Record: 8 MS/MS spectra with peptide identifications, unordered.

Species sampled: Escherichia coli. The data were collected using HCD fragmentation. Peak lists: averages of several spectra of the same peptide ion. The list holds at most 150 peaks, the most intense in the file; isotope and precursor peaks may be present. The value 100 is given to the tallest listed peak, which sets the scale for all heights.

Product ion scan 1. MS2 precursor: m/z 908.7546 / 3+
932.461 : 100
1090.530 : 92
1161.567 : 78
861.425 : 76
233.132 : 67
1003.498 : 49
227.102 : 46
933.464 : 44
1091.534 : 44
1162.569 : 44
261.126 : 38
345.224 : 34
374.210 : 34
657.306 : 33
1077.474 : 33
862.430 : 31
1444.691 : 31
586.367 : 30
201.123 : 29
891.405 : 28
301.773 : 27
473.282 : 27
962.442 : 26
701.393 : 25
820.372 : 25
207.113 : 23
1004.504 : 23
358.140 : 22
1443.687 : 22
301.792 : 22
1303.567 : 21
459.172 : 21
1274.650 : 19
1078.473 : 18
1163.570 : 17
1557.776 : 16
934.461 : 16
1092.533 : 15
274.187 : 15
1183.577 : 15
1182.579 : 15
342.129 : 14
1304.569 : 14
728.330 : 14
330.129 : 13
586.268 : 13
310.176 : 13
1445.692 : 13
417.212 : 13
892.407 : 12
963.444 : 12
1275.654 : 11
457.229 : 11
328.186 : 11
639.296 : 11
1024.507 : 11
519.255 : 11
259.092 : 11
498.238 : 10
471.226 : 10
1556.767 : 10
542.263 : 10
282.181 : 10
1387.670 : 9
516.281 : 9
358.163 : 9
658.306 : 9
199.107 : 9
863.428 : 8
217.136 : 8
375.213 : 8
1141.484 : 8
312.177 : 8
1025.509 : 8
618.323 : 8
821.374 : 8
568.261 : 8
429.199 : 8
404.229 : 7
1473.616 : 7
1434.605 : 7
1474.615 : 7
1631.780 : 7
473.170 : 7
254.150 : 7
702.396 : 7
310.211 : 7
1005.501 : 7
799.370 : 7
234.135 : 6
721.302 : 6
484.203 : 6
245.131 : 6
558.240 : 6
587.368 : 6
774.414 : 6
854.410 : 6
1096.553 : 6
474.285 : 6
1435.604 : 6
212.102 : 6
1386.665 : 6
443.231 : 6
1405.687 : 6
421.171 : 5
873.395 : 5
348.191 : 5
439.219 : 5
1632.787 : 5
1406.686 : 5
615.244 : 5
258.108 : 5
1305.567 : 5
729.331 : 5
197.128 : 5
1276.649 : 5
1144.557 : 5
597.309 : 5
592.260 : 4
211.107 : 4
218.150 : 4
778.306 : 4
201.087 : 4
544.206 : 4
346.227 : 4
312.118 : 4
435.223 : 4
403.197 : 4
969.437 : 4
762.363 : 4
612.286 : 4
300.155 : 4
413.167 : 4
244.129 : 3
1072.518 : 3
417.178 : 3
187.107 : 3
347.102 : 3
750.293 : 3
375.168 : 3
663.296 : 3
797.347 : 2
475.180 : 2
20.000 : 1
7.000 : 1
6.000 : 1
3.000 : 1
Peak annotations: 199.107 = internal PE-CO; 201.087 = internal EA; 201.123 = a2; 211.107 = b2-H2O; 227.102 = internal PE; 233.132 = internal M(ox)I-CO; 234.135 = internal M(ox)I-CO+i; 258.108 = internal AAD; 259.092 = internal EE; 261.126 = internal M(ox)I; 274.187 = y2; 310.176 = b3-H2O; 312.118 = internal EEA-H2O; 328.186 = b3; 330.129 = internal EEA; 342.129 = internal DPE; 345.224 = y3; 346.227 = y3+i; 347.102 = internal AC(cam)D; 358.163 = internal VEE; 413.167 = internal ADPE; 421.171 = internal YAAD; 429.199 = internal VEEA; 439.219 = b4-H2O; 457.229 = b4; 473.282 = y4; 474.285 = y4+i; 568.261 = b5-H2O; 586.268 = b5; 586.367 = y5; 587.368 = y5+i; 639.296 = b6-H2O; 657.306 = b6; 658.306 = b6+i; 701.393 = y6; 702.396 = y6+i; 820.372 = b7; 821.374 = b7+i; 861.425 = y7; 862.430 = y7+i; 863.428 = y7+2i; 873.395 = b8-H2O; 891.405 = b8; 892.407 = b8+i; 932.461 = y8; 933.464 = y8+i; 934.461 = a9; 962.442 = b9; 963.444 = b9+i; 1003.498 = y9; 1004.504 = y9+i; 1005.501 = y9+2i; 1072.518 = y10-H2O; 1077.474 = b10; 1078.473 = b10+i; 1090.530 = y10; 1091.534 = y10+i; 1092.533 = y10+2i; 1161.567 = y11; 1162.569 = y11+i; 1163.570 = y11+2i; 1274.650 = y12; 1275.654 = y12+i; 1276.649 = y12+2i; 1303.567 = b12; 1304.569 = b12+i; 1305.567 = b12+2i
Shortlist:
* EVVEEAYAADPEM(ox)IASAAC(cam)DIQAVR: 0.99
Molecular formula: C114H182N30O43S2
From protein: Serine acetyltransferase (cysE, P0A9D4)

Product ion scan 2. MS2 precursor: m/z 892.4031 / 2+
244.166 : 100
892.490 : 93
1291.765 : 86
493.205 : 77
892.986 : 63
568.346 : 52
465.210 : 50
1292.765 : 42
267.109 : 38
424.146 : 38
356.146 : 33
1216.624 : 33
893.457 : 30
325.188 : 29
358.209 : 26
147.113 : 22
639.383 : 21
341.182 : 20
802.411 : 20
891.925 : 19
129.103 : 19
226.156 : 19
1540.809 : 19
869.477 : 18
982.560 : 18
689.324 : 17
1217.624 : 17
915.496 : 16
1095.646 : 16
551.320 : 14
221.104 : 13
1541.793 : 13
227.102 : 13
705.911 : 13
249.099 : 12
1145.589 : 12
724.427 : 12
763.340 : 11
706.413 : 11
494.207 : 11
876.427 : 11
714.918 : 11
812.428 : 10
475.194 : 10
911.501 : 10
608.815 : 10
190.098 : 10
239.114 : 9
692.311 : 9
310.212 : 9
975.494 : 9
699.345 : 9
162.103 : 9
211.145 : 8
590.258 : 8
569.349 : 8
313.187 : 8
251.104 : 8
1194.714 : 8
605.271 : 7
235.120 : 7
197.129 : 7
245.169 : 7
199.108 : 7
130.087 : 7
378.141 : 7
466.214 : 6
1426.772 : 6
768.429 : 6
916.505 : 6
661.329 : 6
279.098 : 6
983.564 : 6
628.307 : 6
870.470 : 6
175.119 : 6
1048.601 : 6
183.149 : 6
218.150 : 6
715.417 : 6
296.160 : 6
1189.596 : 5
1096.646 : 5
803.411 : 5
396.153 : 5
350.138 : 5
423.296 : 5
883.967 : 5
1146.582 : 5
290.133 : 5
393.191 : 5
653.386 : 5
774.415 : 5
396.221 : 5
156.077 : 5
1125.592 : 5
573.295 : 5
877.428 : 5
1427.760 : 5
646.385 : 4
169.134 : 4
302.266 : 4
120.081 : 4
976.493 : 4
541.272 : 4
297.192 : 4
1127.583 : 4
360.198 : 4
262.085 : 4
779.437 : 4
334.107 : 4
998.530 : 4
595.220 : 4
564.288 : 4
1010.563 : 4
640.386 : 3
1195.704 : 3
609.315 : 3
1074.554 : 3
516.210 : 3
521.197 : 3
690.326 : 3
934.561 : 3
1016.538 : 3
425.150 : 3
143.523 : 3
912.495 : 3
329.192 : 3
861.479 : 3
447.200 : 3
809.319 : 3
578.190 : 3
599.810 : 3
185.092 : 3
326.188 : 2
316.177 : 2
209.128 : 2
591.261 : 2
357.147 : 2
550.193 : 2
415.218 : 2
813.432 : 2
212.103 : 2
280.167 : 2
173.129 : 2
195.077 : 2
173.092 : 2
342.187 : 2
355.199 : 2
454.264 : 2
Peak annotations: 120.081 = immonium F; 175.119 = y1; 329.192 = y3-CH4SO; 334.107 = b3; 393.191 = y3; 541.272 = y5-CH4SO; 578.190 = b5-NH3; 595.220 = b5; 605.271 = y5; 628.307 = y6-CH4SO; 692.311 = y6; 699.345 = y7-CH4SO; 763.340 = y7; 809.319 = b7; 812.428 = y8-CH4SO; 813.432 = y8-CH4SO+i; 876.427 = y8; 877.428 = y8+i; 911.501 = y9-CH4SO; 912.495 = y9-CH4SO+i; 975.494 = y9; 976.493 = y9+i; 1010.563 = y10-CH4SO; 1074.554 = y10; 1125.592 = y11-CH4SO; 1189.596 = y11
Shortlist:
* GEM(ox)NFDVVIASPDAM(ox)R: 0.90
Molecular formula: C74H118N20O27S2
From protein: Large ribosomal subunit protein uL1 (rplA, P0A7L0)

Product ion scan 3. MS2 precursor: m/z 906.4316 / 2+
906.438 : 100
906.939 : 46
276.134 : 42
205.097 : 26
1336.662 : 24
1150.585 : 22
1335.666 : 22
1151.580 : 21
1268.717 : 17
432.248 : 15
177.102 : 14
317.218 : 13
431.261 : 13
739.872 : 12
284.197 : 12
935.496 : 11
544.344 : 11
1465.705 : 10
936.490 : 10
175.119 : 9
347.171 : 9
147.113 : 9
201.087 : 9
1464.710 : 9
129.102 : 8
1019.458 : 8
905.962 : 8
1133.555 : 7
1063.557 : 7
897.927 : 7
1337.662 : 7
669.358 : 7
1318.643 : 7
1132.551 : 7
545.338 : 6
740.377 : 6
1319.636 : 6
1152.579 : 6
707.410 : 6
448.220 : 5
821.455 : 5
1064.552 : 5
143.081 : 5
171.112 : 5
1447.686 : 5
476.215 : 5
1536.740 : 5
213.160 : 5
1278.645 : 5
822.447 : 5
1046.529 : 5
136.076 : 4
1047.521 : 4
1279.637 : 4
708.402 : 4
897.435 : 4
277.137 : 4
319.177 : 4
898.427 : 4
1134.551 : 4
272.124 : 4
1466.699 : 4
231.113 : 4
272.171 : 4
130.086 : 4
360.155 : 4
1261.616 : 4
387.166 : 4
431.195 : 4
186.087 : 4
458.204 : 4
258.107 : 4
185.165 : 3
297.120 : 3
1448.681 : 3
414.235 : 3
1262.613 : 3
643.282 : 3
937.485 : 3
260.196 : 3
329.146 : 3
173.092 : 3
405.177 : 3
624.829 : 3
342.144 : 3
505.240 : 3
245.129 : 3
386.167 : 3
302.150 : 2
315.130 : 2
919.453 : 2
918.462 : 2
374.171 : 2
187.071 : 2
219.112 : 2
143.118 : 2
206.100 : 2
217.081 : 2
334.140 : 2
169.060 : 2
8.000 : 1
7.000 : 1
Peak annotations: 129.102 = y1-H2O; 130.086 = y1-NH3; 136.076 = immonium Y; 143.081 = internal AA; 143.118 = internal GL-CO; 147.113 = y1; 169.060 = internal EG-H2O; 171.112 = internal GL; 173.092 = internal AE-CO; 177.102 = a2; 187.071 = internal EG; 201.087 = internal AE; 205.097 = b2; 206.100 = b2+i; 217.081 = internal Q(deam)S; 219.112 = internal FA; 258.107 = internal AEG; 260.196 = y2; 272.124 = internal AAE; 276.134 = b3; 277.137 = b3+i; 317.218 = y3; 319.177 = a4; 329.146 = internal AAEG; 347.171 = b4; 414.235 = y4-NH3; 431.261 = y4; 448.220 = a5; 458.204 = b5-H2O; 476.215 = b5; 505.240 = internal NNYL; 544.344 = y5; 545.338 = y5+i; 707.410 = y6; 708.402 = y6+i; 821.455 = y7; 822.447 = y7+i; 897.435 = parent-H2O²⁺; 897.927 = parent-NH3²⁺; 898.427 = parent-NH3²⁺+i; 906.438 = parent²⁺; 906.939 = parent²⁺+i; 918.462 = y8-NH3; 919.453 = y8-NH3+i; 935.496 = y8; 936.490 = y8+i; 937.485 = y8+2i; 1046.529 = y9-NH3; 1047.521 = y9-NH3+i; 1063.557 = y9; 1064.552 = y9+i; 1133.555 = y10-NH3; 1134.551 = y10-NH3+i; 1150.585 = y10; 1151.580 = y10+i; 1152.579 = y10+2i; 1261.616 = y11-H2O; 1262.613 = y11-H2O+i; 1318.643 = y12-H2O; 1319.636 = y12-H2O+i; 1336.662 = y12; 1337.662 = y12+i; 1447.686 = y13-H2O; 1448.681 = y13-H2O+i; 1465.705 = y13; 1466.699 = y13+i; 1536.740 = y14
Shortlist:
* GFAAEGQ(deam)SQNNYLNGLK: 0.95
Molecular formula: C78H118N22O28
From protein: Ferrichrome outer membrane transporter/phage receptor (fhuA, P06971)

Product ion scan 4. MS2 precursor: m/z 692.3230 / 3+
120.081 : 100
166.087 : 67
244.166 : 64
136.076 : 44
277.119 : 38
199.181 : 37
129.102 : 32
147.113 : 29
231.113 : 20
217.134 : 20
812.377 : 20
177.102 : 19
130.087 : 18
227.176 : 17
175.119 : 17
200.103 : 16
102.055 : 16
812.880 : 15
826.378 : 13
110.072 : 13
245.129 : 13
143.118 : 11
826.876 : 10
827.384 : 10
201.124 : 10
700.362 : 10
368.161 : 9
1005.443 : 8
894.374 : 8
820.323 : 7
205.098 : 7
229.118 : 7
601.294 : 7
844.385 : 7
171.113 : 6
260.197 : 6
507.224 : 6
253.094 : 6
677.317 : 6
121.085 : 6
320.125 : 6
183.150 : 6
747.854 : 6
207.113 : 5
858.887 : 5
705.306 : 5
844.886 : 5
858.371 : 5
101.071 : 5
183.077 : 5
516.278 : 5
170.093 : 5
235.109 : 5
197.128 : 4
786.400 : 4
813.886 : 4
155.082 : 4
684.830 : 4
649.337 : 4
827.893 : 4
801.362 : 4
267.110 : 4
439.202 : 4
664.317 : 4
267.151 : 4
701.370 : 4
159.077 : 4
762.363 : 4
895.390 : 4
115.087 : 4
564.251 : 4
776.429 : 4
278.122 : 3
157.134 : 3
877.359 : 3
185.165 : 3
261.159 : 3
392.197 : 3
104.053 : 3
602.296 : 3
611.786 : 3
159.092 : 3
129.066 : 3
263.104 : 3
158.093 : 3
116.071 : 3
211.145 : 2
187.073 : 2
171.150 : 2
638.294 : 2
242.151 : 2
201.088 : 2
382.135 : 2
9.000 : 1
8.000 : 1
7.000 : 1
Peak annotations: 102.055 = immonium E; 110.072 = immonium H; 120.081 = immonium F; 121.085 = immonium F+i; 136.076 = immonium Y; 166.087 = y1; 177.102 = a2; 205.098 = b2; 277.119 = y2-H2O; 278.122 = y2-H2O+i; 320.125 = internal FDG; 368.161 = b3; 382.135 = internal EHD; 392.197 = internal PFF; 439.202 = b4; 507.224 = internal PFFD; 564.251 = internal PFFDG; 677.317 = y12-NH3²⁺; 705.306 = b6; 820.323 = b7; 826.378 = y7; 827.384 = y7+i; 877.359 = b8; 1005.443 = b9
Shortlist:
* GFYAEHDGKPFFDGLVEF: 0.99
Molecular formula: C100H131N21O28
From protein: Nucleoside diphosphate kinase (ndk, P0A763)

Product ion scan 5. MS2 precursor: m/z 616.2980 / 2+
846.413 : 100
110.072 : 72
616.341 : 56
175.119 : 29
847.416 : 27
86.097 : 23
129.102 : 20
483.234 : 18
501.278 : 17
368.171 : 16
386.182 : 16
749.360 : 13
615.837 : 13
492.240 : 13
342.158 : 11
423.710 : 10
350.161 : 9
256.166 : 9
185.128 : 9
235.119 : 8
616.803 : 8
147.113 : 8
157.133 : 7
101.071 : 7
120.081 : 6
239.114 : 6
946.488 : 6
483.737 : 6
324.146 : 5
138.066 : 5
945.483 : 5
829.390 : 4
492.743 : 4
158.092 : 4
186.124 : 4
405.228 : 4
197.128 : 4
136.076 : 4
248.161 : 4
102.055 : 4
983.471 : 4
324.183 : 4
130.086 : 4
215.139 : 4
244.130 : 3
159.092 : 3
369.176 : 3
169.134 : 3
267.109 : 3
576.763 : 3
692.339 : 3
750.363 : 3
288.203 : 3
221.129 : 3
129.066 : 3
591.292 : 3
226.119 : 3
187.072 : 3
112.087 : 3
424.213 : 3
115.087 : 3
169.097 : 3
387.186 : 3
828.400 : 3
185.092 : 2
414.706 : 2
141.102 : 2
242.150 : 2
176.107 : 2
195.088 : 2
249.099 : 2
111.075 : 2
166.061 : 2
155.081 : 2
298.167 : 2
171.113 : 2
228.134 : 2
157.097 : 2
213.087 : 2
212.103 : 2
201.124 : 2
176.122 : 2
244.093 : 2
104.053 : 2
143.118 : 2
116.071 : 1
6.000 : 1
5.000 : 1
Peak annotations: 102.055 = immonium E; 104.053 = immonium M; 110.072 = immonium H; 111.075 = immonium H+i; 112.087 = immonium R-NH3; 120.081 = immonium F; 155.081 = internal PG; 158.092 = y1-NH3; 175.119 = y1; 176.122 = y1+i; 187.072 = internal GE; 221.129 = a2; 235.119 = internal HP; 239.114 = internal TH; 368.171 = b3-H2O; 369.176 = b3-H2O+i; 386.182 = b3; 387.186 = internal TGEV; 405.228 = y3; 414.706 = y8-H2O²⁺; 423.710 = y8²⁺; 424.213 = y8²⁺+i; 483.234 = b4; 492.240 = y9²⁺; 492.743 = y9²⁺+i; 591.292 = y5; 692.339 = y6; 749.360 = y7; 750.363 = y7+i; 828.400 = y8-H2O; 829.390 = y8-NH3; 846.413 = y8; 847.416 = y8+i; 983.471 = y9
Shortlist:
* FTHPGTGEVMR: 0.99
Molecular formula: C53H82N16O16S
From protein: Ribosomal large subunit pseudouridine synthase C (rluC, P0AA39)

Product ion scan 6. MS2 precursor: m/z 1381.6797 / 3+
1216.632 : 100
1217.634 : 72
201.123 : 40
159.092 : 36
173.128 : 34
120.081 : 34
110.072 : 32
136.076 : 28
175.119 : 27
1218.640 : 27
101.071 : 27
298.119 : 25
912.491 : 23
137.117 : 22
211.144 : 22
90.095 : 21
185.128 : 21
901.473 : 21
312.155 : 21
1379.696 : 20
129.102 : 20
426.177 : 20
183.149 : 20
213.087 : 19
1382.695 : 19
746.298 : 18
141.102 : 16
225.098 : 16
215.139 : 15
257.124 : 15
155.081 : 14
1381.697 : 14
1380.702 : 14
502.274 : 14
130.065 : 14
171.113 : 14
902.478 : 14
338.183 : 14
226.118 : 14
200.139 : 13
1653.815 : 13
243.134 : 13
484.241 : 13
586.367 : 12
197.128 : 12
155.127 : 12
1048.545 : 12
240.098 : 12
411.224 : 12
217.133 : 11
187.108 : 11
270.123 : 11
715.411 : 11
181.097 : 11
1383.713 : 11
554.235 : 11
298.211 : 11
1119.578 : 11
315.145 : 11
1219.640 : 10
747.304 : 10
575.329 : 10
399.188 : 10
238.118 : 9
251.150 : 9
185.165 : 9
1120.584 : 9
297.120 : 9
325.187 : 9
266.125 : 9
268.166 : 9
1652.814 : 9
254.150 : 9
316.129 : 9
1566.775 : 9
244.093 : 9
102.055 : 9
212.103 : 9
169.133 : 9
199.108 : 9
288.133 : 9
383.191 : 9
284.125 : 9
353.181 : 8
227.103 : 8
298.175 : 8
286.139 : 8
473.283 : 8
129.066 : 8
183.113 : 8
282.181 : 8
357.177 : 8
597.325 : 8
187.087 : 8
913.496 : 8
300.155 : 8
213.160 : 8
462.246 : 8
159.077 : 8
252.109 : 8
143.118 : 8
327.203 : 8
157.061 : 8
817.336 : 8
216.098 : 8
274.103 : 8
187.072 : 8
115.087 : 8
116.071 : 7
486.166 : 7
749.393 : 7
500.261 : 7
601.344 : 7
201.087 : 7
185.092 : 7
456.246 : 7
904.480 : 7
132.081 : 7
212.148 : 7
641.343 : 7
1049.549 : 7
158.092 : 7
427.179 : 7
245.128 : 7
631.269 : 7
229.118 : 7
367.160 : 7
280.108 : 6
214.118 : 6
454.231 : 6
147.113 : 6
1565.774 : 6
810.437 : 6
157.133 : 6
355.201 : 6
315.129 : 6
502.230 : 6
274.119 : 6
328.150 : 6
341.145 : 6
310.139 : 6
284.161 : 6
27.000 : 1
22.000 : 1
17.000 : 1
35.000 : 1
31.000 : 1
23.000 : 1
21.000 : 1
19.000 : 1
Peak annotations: 101.071 = immonium Q; 102.055 = a1; 110.072 = immonium H; 120.081 = immonium F; 136.076 = immonium Y; 158.092 = y1-NH3; 159.092 = immonium W; 175.119 = y1; 226.118 = internal GAP; 282.181 = internal APL; 286.139 = internal AVD; 288.133 = a2; 298.119 = b2-H2O; 310.139 = internal PTE-H2O; 316.129 = b2; 328.150 = internal PTE; 357.177 = internal AAVD; 399.188 = internal PTEA; 426.177 = b3-H2O; 427.179 = b3-H2O+i; 462.246 = internal PLHN; 473.283 = y4; 502.230 = internal PAFGE; 554.235 = b4-H2O; 575.329 = internal PLHNL; 586.367 = y5; 631.269 = internal PAFGEE; 715.411 = y6; 901.473 = y8; 902.478 = y8+i; 1048.545 = y9; 1049.549 = y9+i; 1119.578 = y10; 1120.584 = y10+i; 1216.632 = y11; 1217.634 = y11+i; 1218.640 = y11+2i; 1219.640 = y11+3i; 1379.696 = y12; 1380.702 = y12+i; 1381.697 = parent³⁺; 1565.774 = y13; 1566.775 = y28²⁺; 1652.814 = y14; 1653.815 = y14+i
Shortlist:
* EWQQLTGAPLHNLYGPTEAAVDVSWYPAFGEELAQVR: 0.90
Molecular formula: C190H276N48O57
From protein: Enterobactin synthase component F (entF, P11454)

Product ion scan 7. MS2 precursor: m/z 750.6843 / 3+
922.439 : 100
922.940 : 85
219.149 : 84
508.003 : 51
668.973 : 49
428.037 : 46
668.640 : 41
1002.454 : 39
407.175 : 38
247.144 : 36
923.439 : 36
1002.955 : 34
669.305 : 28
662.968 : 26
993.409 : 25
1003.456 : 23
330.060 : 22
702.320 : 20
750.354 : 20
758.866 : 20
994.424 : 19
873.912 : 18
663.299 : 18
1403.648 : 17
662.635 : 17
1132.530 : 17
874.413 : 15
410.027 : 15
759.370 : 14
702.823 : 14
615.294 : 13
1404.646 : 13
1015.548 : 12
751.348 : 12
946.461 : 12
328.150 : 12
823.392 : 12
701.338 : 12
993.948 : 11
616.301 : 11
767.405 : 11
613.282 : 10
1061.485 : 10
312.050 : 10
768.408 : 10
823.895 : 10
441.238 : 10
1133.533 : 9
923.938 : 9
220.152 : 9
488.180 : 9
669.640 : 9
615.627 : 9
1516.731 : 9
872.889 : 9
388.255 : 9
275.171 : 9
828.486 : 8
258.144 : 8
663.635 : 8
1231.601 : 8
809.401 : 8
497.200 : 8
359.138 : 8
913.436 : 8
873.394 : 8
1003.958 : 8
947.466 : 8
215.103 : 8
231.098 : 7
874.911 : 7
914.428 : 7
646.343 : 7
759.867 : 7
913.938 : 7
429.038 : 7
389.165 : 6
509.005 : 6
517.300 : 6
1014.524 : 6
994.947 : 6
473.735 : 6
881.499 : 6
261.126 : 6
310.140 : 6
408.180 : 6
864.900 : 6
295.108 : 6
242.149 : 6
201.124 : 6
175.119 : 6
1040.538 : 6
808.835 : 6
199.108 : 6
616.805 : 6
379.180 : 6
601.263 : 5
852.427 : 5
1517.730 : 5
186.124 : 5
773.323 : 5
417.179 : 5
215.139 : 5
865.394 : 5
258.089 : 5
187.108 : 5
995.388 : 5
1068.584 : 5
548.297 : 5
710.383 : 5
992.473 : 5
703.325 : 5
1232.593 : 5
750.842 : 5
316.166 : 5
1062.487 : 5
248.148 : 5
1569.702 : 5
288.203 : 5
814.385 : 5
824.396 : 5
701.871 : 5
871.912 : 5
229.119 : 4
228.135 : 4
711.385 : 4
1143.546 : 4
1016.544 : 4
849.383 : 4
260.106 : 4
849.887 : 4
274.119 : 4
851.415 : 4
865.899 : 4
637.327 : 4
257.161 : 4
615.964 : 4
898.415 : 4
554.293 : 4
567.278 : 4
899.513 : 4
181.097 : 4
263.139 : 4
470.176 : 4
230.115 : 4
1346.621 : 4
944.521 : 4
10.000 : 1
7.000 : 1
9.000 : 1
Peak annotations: 181.097 = internal PT-H2O; 187.108 = internal DV-CO; 199.108 = internal PT; 215.103 = internal DV; 219.149 = a2; 220.152 = a2+i; 231.098 = internal TE; 242.149 = internal LQ; 247.144 = b2; 248.148 = b2+i; 257.161 = y2-H2O; 258.089 = internal C(cam)P; 258.144 = y2-NH3; 260.106 = internal VC(cam); 275.171 = y2; 310.140 = internal PTE-H2O; 328.150 = internal PTE; 359.138 = internal C(cam)PT; 379.180 = a3; 388.255 = y3; 389.165 = b3-H2O; 407.175 = b3; 408.180 = b3+i; 441.238 = internal PTEL; 473.735 = y7²⁺; 488.180 = internal C(cam)PTE; 517.300 = y4; 613.282 = internal PTELGD; 615.294 = y16³⁺; 615.627 = y16³⁺+i; 615.964 = y16³⁺+2i; 646.343 = y5; 668.640 = y17³⁺; 668.973 = y17³⁺+i; 669.305 = y17³⁺+2i; 669.640 = y17³⁺+3i; 702.320 = y12²⁺; 702.823 = y12²⁺+i; 703.325 = y12²⁺+2i; 758.866 = y13²⁺; 759.370 = y13²⁺+i; 759.867 = y13²⁺+2i; 809.401 = y6; 814.385 = y14-H2O²⁺; 823.392 = y14²⁺; 823.895 = y14²⁺+i; 824.396 = y14²⁺+2i; 864.900 = y15-H2O²⁺; 865.394 = y15-H2O²⁺+i; 865.899 = y15-H2O²⁺+2i; 873.912 = y15²⁺; 874.413 = y15²⁺+i; 874.911 = y15²⁺+2i; 913.436 = y16-H2O²⁺; 913.938 = y16-H2O²⁺+i; 914.428 = y16-H2O²⁺+2i; 922.439 = y16²⁺; 922.940 = y16²⁺+i; 923.439 = y16²⁺+2i; 923.938 = y16²⁺+3i; 946.461 = y7; 947.466 = y7+i; 993.948 = y17-NH3²⁺; 1002.454 = y17²⁺; 1002.955 = y17²⁺+i; 1003.456 = y17²⁺+2i; 1003.958 = y17²⁺+3i; 1061.485 = y8; 1062.487 = y8+i; 1132.530 = y9; 1133.533 = y9+i; 1231.601 = y10; 1232.593 = y10+i; 1346.621 = y11; 1403.648 = y12; 1404.646 = y12+i; 1516.731 = y13; 1517.730 = y13+i
Shortlist:
* FVC(cam)PTELGDVADHYEELQK: 0.99
Molecular formula: C99H148N24O34S
From protein: Alkyl hydroperoxide reductase C (ahpC, P0AE08)

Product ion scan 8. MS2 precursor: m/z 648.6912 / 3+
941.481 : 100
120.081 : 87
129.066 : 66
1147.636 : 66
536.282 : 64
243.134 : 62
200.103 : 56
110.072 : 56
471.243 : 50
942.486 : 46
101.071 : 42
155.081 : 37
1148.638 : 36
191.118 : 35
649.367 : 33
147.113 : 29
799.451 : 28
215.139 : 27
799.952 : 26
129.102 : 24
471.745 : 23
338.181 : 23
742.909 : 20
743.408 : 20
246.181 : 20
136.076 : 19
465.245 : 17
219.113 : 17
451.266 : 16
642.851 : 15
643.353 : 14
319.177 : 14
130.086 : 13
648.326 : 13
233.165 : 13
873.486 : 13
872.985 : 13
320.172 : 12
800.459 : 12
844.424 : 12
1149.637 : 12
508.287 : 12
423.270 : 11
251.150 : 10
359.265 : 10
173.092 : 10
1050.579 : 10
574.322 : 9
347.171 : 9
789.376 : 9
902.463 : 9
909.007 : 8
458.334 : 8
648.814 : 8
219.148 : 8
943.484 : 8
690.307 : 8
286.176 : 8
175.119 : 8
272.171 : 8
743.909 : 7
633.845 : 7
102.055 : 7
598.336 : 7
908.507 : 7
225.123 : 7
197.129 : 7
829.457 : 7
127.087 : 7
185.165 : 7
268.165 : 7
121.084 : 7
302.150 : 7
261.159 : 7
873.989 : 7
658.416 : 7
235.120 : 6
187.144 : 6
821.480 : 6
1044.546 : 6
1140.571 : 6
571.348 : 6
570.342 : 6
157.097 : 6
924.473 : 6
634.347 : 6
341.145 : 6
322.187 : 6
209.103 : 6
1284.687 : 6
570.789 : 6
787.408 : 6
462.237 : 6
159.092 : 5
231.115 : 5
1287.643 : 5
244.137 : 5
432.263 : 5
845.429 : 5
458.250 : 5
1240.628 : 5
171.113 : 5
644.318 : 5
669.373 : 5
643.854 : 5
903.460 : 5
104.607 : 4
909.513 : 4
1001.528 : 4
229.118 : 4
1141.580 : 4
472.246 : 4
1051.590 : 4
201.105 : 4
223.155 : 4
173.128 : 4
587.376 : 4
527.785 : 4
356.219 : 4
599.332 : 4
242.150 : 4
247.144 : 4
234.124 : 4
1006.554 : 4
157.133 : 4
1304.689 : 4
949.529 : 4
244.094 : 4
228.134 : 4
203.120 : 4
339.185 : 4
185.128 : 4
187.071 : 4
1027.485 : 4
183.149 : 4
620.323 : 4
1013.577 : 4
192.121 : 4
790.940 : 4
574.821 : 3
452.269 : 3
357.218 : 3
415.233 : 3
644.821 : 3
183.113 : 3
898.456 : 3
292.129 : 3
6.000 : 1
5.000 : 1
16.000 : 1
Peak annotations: 101.071 = a2; 102.055 = immonium E; 110.072 = immonium H; 120.081 = immonium F; 121.084 = immonium F+i; 129.066 = b2; 129.102 = y1-H2O; 130.086 = y1-NH3; 136.076 = immonium Y; 147.113 = y1; 191.118 = internal AF-CO; 192.121 = internal AF-CO+i; 200.103 = b3; 201.105 = b3+i; 219.113 = internal AF; 223.155 = internal LH-CO; 229.118 = internal EV; 233.165 = internal FL-CO; 235.120 = internal HP; 246.181 = y2; 251.150 = internal LH; 261.159 = internal FL; 292.129 = internal QY; 319.177 = a4; 320.172 = internal SLH-H2O; 338.181 = internal SLH; 339.185 = internal SLH+i; 347.171 = b4; 359.265 = y3; 451.266 = internal LSLH; 452.269 = internal LSLH+i; 458.334 = y4; 574.322 = y10²⁺; 574.821 = y10²⁺+i; 587.376 = y5; 633.845 = y11-H2O²⁺; 634.347 = y11-H2O²⁺+i; 642.851 = y11²⁺; 643.353 = y11²⁺+i; 643.854 = y11²⁺+2i; 658.416 = y6; 690.307 = internal PTQYAE; 742.909 = y13²⁺; 743.408 = y13²⁺+i; 743.909 = y13²⁺+2i; 790.940 = y14-NH3²⁺; 799.451 = y14²⁺; 799.952 = y14²⁺+i; 800.459 = y14²⁺+2i; 821.480 = y7; 872.985 = y15²⁺; 873.486 = y15²⁺+i; 873.989 = y15²⁺+2i; 908.507 = y16²⁺; 909.007 = y16²⁺+i; 909.513 = y16²⁺+2i; 949.529 = y8; 1050.579 = y9; 1051.590 = y9+i; 1147.636 = y10; 1148.638 = y10+i; 1149.637 = y10+2i; 1284.687 = y11
Shortlist:
* GAAFLSLHPTQYAEVLVK: 0.99
Molecular formula: C91H142N22O25
From protein: Phosphoenolpyruvate carboxykinase (ATP) (pckA, P22259)